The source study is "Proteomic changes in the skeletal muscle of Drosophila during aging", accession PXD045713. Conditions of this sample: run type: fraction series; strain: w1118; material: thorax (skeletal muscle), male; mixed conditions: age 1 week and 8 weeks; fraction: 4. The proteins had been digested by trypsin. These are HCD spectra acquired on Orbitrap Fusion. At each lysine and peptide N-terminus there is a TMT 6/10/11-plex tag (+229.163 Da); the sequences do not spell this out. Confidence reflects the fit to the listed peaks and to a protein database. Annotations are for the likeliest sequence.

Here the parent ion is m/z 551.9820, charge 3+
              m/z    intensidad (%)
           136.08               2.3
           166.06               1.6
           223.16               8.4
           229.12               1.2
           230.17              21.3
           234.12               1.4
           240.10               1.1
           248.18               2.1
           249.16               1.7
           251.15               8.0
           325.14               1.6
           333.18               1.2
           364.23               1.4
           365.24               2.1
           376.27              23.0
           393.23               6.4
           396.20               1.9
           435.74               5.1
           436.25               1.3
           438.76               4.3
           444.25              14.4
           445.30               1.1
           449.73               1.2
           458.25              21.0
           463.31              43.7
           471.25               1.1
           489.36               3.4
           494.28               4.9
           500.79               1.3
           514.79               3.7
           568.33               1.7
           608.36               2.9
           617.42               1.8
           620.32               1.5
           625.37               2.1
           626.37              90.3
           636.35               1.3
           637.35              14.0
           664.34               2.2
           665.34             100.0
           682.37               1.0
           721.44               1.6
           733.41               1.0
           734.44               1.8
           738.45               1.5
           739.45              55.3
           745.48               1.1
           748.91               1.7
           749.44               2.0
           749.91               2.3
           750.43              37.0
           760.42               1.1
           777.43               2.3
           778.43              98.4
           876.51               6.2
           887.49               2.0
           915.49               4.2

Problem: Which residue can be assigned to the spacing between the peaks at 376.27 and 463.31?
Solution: The two peaks differ by 87.04; this matches serine (S), residue mass 87.03.

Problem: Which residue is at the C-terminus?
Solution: Lysine, symbol K.

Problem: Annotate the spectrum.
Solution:
376.27 → y1
463.31 → y2
626.37 → y3
739.45 → y4
876.51 → y5
438.76 → y5²⁺
393.23 → b1
494.28 → b2
665.34 → b4
778.43 → b5
915.49 → b6
458.25 → b6²⁺
514.79 → b7²⁺
445.30 → y2-H2O
223.16 → y2-H2O²⁺
608.36 → y3-H2O
721.44 → y4-H2O
760.42 → b5-H2O
449.73 → b6-NH3²⁺
365.24 → a1
637.35 → a4
750.43 → a5
887.49 → a6
251.15 → internal-LH
364.23 → internal-LHL
136.08 → imm. Y
230.17 → intact tag

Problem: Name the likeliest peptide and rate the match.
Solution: YTGNLHLYSK, high

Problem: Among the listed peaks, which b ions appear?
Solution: b1, b2, b4, b5, b6 and b7.

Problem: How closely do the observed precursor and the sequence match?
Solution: The error is -3.0 ppm, given a calculated m/z of 551.9837.

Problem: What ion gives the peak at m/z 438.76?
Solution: The ion y5²⁺ gives the peak at m/z 438.76; it corresponds to the last 5 residues (HLYSK), charge 2+.